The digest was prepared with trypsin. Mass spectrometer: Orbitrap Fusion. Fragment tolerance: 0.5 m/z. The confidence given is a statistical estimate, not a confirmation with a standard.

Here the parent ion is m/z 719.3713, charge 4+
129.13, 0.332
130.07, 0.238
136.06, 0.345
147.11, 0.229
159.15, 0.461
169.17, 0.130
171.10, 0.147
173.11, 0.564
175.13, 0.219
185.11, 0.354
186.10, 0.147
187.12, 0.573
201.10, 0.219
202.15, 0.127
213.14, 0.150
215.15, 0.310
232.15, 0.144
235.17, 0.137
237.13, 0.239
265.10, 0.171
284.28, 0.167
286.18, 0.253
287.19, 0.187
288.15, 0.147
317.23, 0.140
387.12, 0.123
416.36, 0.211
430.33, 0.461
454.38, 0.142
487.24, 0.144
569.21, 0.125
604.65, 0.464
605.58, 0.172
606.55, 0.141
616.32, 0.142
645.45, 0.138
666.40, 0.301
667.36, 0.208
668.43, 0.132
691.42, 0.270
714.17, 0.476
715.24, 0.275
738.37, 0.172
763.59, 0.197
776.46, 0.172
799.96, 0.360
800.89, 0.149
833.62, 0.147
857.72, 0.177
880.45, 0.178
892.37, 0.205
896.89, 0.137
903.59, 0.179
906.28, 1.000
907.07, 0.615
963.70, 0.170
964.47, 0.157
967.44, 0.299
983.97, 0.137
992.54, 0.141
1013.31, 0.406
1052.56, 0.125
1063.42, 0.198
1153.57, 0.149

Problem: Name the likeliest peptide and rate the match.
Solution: VTTGQTYVVDPDGDHRFTVAAVDLGIK - high, 98%

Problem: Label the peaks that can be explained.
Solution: y1-H2O = 129.13 | Y immonium = 136.06 | y1 = 147.11 | y3++ = 159.15 | a2 = 173.11 | b2 = 201.10 | y3 = 317.23 | y4 = 430.33 | b5 = 487.24 | y17+++ = 604.65 | y12++ = 645.45 | y13++ = 714.17 | y15++ = 799.96 | y16++ = 857.72 | y25+++ = 892.37 | y17++ = 906.28 | y18++ = 963.70 | y19++ = 1013.31

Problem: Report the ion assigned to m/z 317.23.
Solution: The ion at m/z 317.23 is y3, corresponding to the last 3 residues (GIK), charge 1+.